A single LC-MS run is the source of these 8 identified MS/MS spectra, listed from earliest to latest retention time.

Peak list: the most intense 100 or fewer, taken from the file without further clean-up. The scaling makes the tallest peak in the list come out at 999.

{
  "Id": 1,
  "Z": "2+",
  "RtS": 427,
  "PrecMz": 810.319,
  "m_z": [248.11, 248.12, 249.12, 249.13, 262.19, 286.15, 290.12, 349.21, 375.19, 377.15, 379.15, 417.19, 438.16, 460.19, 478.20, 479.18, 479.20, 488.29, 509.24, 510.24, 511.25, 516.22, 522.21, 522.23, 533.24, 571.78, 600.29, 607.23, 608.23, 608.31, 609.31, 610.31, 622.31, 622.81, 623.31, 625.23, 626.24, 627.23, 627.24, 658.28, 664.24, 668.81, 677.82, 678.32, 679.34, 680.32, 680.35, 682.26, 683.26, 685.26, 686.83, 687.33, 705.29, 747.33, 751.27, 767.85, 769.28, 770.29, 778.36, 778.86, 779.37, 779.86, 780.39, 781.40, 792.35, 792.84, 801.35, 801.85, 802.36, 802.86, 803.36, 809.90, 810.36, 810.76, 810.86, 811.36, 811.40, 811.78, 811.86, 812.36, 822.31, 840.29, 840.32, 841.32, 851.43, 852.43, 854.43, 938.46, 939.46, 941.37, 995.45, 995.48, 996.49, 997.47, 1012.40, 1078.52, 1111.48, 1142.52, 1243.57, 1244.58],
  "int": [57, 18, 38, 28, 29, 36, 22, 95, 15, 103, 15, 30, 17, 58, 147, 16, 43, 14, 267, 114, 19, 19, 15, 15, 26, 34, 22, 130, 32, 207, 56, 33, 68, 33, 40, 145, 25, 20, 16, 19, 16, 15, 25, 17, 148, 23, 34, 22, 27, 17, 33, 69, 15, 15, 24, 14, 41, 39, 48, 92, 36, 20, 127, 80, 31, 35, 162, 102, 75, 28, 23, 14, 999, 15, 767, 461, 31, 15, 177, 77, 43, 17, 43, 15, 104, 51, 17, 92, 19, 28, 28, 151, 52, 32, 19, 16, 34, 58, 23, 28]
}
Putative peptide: SC(+57.02)ETM(+15.99)GSATAVC(+57.02)SDK - 0.99
PTMs: carbamidomethylation on C2, oxidation on M5 and carbamidomethylation on C12; Bond coverage: 12 of 14; Source protein: Calcium-transporting ATPase 2 (PMC1, P38929); Order not shown by the fragments: S1-C2, D14-K15
What each peak is:
* 248.11 = b2
* 262.19 = y2
* 349.21 = y3
* 377.15 = b3
* 460.19 = b4-H2O
* 478.20 = b4
* 479.18 = b4 iso1
* 509.24 = y4
* 510.24 = y4 iso1
* 571.78 = y11^2
* 607.23 = b5-H2O
* 608.31 = y5
* 609.31 = y5 iso1
* 622.31 = y12^2
* 625.23 = b5
* 626.24 = b5 iso1
* 664.24 = b6-H2O
* 679.34 = y6
* 680.32 = y6 iso1
* 682.26 = b6
* 686.83 = y13^2
* 751.27 = b7-H2O
* 769.28 = b7
* 780.39 = y7
* 781.40 = y7 iso1
* 801.35 = precursor-H2O^2
* 822.31 = b8-H2O
* 840.32 = b8
* 841.32 = b8 iso1
* 851.43 = y8
* 852.43 = y8 iso1
* 938.46 = y9
* 939.46 = y9 iso1
* 941.37 = b9
* 995.48 = y10
* 996.49 = y10 iso1
* 1012.40 = b10
* 1111.48 = b11
* 1142.52 = y11
* 1243.57 = y12

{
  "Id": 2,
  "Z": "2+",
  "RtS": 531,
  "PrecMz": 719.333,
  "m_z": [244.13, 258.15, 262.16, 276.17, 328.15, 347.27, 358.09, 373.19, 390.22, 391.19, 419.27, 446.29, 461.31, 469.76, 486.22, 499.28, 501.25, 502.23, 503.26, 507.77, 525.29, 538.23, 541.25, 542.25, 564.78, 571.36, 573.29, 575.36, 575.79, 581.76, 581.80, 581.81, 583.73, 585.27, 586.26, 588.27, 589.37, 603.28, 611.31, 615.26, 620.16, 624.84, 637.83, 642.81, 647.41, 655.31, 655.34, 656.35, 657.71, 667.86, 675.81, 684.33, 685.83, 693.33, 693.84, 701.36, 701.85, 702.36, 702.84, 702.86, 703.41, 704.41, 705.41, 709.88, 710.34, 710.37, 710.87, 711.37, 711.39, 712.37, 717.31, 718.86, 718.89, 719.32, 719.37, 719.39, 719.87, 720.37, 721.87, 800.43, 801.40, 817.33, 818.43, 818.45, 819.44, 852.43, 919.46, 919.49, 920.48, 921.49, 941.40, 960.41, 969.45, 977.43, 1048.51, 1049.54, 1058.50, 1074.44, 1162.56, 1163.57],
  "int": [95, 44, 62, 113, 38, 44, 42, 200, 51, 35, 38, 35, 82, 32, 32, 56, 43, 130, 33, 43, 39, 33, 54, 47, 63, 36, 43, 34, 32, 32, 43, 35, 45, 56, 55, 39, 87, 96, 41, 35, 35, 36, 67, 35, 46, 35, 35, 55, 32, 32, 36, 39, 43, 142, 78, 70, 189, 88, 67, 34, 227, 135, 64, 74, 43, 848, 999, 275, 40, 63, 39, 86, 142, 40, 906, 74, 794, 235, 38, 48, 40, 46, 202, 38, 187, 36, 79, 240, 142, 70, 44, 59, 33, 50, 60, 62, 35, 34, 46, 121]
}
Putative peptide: QFNETDNQNSLK - 0.99
PTMs: none; Bond coverage: 8 of 11; Source protein: Transcription initiation factor TFIID subunit 13 (TAF13, P11747); Order not shown by the fragments: Q1-F2, S10-K12
What each peak is:
* 258.15 = b2-H2O
* 276.17 = b2
* 347.27 = y3
* 373.19 = b3-NH3
* 390.22 = b3
* 461.31 = y4
* 501.25 = b4-H2O
* 502.23 = b4-NH3
* 503.26 = b4-NH3 iso1
* 571.36 = y5-H2O
* 589.37 = y5
* 603.28 = b5-NH3
* 703.41 = y6
* 704.41 = y6 iso1
* 710.37 = precursor-H2O^2
* 717.31 = b6-H2O
* 800.43 = y7-H2O
* 818.43 = y7
* 919.49 = y8
* 920.48 = y8 iso1
* 960.41 = b8-NH3
* 977.43 = b8
* 1048.51 = y9
* 1074.44 = b9-NH3
* 1162.56 = y10

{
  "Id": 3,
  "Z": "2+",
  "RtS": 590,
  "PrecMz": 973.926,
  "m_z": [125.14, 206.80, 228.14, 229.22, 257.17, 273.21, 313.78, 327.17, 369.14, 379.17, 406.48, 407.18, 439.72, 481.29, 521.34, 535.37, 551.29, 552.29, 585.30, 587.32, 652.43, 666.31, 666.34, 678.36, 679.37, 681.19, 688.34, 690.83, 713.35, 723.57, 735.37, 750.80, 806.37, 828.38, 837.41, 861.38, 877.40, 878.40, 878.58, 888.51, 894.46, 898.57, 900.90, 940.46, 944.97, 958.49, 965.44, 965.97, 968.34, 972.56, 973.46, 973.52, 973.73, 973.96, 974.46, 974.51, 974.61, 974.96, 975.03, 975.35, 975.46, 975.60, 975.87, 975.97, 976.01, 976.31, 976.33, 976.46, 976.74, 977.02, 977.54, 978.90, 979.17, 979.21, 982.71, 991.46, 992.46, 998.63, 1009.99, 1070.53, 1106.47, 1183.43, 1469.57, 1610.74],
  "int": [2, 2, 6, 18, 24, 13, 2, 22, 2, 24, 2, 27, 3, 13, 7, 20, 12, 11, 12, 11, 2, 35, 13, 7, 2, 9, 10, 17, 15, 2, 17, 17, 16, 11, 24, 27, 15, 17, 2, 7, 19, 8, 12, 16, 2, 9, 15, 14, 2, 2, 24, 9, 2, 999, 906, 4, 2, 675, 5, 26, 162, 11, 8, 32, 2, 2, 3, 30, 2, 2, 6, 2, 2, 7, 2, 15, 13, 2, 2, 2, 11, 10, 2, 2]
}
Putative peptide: KVTAYDYDNPNDSGMEK - 0.99
PTMs: none; Bond coverage: 8 of 16; Source protein: Vacuole transporter chaperone complex subunit 5 (VTC5, P38966); Order not shown by the fragments: K1-V2, T3-D6, P10-N11, S13-G14, M15-K17
What each peak is:
* 228.14 = b2
* 407.18 = y3
* 551.29 = y5
* 666.31 = y6
* 678.36 = b6
* 679.37 = b6 iso1
* 877.40 = y8
* 991.46 = y9
* 1070.53 = b9
* 1106.47 = y10

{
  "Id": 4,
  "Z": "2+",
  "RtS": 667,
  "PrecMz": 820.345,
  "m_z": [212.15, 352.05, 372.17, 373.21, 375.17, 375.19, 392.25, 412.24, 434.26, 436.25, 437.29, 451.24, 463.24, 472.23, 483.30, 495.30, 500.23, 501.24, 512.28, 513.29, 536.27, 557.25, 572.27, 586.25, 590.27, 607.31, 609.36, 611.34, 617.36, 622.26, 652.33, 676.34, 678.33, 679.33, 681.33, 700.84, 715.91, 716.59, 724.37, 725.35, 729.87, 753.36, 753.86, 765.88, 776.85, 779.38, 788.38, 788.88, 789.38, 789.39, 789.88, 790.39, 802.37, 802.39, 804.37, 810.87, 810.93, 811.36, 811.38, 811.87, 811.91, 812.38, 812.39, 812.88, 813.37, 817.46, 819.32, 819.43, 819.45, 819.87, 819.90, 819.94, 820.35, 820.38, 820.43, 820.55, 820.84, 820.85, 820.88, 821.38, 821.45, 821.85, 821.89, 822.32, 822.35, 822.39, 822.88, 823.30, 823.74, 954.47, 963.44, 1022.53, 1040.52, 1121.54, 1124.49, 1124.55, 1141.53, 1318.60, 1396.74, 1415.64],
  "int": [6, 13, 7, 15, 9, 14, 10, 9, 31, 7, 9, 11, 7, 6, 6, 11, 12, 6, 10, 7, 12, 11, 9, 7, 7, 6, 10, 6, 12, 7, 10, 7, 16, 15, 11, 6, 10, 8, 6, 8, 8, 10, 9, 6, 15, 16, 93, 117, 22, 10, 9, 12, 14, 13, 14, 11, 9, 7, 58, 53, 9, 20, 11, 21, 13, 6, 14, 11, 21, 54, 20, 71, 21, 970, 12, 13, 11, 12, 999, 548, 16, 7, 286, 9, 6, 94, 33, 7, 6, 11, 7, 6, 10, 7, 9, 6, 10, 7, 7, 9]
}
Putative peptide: HSM(+15.99)QGEIYEDAMGR - 0.90
PTMs: oxidation on M3; Bond coverage: 7 of 13; Source protein: Vacuolar protein sorting/targeting protein VPS10 (PEP1, P32319); Order not shown by the fragments: H1-S2, I7-Y8, E9-D10, A11-R14
What each peak is:
* 372.17 = b3
* 434.26 = y4
* 472.23 = a4
* 483.30 = b4-NH3
* 500.23 = b4
* 557.25 = b5
* 678.33 = y6
* 811.38 = precursor-H2O^2
* 954.47 = y8
* 1415.64 = y12

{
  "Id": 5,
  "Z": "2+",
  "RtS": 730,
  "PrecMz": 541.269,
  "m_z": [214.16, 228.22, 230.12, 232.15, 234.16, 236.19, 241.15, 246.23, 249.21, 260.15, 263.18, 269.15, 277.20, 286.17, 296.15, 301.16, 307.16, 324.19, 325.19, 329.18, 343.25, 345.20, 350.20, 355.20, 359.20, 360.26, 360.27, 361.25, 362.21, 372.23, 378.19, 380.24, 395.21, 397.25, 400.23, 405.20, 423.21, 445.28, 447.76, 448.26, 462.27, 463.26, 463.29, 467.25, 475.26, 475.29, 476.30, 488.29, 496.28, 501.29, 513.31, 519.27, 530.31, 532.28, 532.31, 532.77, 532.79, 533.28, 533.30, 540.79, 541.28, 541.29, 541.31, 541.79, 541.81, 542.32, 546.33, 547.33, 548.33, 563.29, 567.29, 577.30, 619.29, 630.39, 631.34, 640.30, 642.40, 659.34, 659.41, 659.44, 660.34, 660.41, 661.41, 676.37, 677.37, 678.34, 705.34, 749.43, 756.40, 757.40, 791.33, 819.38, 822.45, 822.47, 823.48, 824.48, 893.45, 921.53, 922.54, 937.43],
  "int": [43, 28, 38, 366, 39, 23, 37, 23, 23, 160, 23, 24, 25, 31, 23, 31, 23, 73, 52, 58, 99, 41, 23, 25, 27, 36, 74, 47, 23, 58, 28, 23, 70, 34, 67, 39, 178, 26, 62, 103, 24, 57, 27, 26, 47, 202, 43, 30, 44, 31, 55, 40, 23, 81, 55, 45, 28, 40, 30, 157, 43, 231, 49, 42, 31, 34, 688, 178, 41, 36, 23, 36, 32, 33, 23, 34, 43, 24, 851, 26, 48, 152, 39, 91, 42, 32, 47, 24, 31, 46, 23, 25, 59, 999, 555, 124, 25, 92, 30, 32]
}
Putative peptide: C(+57.02)VYLADNVK - 0.99
PTMs: carbamidomethylation on C1; Bond coverage: 7 of 8; Source protein: Putative uncharacterized protein YHR045W (YHR045W, P38775); Order not shown by the fragments: V8-K9
What each peak is:
* 228.22 = y2-H2O
* 232.15 = a2
* 246.23 = y2
* 260.15 = b2
* 343.25 = y3-NH3
* 360.27 = y3
* 395.21 = a3
* 405.20 = b3-H2O
* 423.21 = b3
* 475.29 = y4
* 476.30 = y4 iso1
* 532.28 = precursor-H2O^2
* 546.33 = y5
* 547.33 = y5 iso1
* 642.40 = y6-NH3
* 659.41 = y6
* 819.38 = b7-NH3
* 822.47 = y7
* 823.48 = y7 iso1
* 921.53 = y8
* 922.54 = y8 iso1

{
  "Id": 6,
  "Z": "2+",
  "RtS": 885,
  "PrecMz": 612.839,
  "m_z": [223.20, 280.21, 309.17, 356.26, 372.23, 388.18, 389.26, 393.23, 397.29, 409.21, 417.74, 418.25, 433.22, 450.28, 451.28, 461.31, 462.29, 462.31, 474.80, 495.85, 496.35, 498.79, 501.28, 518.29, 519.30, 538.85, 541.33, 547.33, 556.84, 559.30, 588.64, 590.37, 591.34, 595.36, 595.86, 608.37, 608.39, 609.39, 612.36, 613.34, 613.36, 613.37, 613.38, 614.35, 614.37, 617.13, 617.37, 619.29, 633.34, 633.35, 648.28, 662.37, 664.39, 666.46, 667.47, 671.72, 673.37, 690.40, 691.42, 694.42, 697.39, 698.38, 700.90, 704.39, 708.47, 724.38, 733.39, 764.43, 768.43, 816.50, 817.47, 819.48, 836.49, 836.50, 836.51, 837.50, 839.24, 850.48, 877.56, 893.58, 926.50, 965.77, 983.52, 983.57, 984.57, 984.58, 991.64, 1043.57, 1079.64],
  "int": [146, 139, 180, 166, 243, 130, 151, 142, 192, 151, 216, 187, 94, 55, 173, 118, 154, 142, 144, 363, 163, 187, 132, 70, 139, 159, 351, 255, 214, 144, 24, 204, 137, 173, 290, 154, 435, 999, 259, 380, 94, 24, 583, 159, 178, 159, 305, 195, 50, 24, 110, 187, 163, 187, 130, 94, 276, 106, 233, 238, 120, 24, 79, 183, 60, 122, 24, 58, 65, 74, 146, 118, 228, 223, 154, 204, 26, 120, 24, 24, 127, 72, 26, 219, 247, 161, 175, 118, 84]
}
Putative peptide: IQFEVPNHIK - 0.90
PTMs: none; Bond coverage: 5 of 9; Source protein: Phospholipid-transporting ATPase accessory subunit CRF1 (YNR048W, P53740); Order not shown by the fragments: I1-Q2, P6-N7, H8-K10
What each peak is:
* 372.23 = b3-NH3
* 389.26 = b3
* 397.29 = y3
* 501.28 = b4-NH3
* 518.29 = b4
* 608.39 = y5
* 617.37 = b5
* 690.40 = y6-NH3
* 697.39 = b6-NH3
* 698.38 = b6-NH3 iso1
* 819.48 = y7-NH3
* 836.49 = y7
* 983.57 = y8

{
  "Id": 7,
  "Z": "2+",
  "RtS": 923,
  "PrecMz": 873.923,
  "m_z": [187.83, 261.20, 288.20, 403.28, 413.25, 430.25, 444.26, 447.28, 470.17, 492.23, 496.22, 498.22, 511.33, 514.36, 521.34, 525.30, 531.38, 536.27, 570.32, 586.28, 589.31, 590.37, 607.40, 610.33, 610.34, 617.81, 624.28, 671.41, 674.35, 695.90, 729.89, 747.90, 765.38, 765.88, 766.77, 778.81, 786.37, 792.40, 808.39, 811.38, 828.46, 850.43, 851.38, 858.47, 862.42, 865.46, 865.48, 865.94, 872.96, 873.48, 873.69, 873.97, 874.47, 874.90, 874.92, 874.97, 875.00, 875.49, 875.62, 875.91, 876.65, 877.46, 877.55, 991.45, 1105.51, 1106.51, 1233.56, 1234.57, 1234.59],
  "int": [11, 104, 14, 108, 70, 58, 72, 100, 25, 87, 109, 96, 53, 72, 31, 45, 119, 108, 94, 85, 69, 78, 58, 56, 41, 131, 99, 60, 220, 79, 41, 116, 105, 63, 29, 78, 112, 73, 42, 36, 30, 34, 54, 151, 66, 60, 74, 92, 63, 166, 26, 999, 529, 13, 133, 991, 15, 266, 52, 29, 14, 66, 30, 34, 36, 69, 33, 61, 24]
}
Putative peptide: LSSILQNEHDYWNK - 0.99
PTMs: none; Bond coverage: 8 of 13; Source protein: Mediator of RNA polymerase II transcription subunit 17 (SRB4, P32569); Order not shown by the fragments: L1-S3, H9-D10, N13-K14
What each peak is:
* 261.20 = y2
* 288.20 = b3
* 430.25 = y3-NH3
* 447.28 = y3
* 496.22 = b5-H2O or y7^2
* 514.36 = b5
* 610.33 = y4
* 624.28 = b6-H2O
* 808.39 = y13-H2O^2
* 862.42 = y6
* 991.45 = y7
* 1105.51 = y8
* 1233.56 = y9

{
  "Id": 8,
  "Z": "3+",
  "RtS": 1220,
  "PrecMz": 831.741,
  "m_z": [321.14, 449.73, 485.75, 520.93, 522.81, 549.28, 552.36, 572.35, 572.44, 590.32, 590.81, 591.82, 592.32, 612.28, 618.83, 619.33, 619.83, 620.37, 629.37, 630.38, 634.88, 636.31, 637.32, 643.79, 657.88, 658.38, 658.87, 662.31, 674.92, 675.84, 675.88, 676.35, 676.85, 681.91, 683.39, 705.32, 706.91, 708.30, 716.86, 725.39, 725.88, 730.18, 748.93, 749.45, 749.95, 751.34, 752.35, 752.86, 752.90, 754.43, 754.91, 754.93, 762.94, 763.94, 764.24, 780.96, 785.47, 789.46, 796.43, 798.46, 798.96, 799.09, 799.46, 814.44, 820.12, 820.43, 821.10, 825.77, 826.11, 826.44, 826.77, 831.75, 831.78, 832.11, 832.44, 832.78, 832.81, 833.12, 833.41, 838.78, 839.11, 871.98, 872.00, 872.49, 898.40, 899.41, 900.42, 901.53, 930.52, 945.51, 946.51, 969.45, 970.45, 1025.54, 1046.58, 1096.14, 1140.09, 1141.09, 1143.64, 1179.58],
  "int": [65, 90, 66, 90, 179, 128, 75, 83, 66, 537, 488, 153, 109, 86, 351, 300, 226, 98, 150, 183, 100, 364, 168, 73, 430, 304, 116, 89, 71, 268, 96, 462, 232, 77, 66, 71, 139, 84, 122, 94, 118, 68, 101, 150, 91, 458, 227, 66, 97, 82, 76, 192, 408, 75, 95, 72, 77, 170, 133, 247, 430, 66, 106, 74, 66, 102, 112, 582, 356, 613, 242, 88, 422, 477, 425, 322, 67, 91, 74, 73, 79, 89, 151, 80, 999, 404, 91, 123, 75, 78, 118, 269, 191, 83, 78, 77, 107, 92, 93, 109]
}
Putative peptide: TLTEGKWEVVNGPLAFDSMENR - 0.99
PTMs: none; Bond coverage: 12 of 21; Source protein: Dipeptidyl aminopeptidase B (DAP2, P18962); Order not shown by the fragments: T1-L2, T3-K6, W7-E8, P13-L14, M19-R22
What each peak is:
* 449.73 = y7^2
* 522.81 = b9^2
* 549.28 = y4
* 572.35 = b10^2
* 590.32 = y10^2
* 612.28 = b6-H2O
* 618.83 = y11^2
* 629.37 = b11^2
* 630.38 = b6
* 636.31 = y5
* 637.32 = y5 iso1
* 657.88 = b12^2
* 675.84 = y12^2
* 725.39 = y13^2
* 751.34 = y6
* 752.35 = y6 iso1
* 762.94 = b14^2
* 825.77 = precursor-H2O^3
* 872.00 = b16^2
* 898.40 = y7
* 899.41 = y7 iso1
* 945.51 = b8
* 969.45 = y8
* 970.45 = y8 iso1
* 1140.09 = y20^2
* 1143.64 = b10
* 1179.58 = y10

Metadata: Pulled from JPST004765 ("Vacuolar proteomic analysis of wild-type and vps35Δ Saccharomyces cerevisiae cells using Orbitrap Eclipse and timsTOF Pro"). Species: Saccharomyces cerevisiae. Label-free proteomics of vacuoles isolated from wild-type and vps35Δ (retromer-deficient) Saccharomyces cerevisiae BY4741 cells harvested at stationary phase. The aim is to identify retromer cargoes that accumulate on vacuoles when retromer fails and that promote vacuolar membrane curvature linked to lipid droplet degradation. Sample conditions: strain: BY4741; material: isolated vacuoles; genotype: vps35 deletion; time: stationary phase. enzyme=trypsin. The fragment scans are low resolution (about ±0.5 m/z).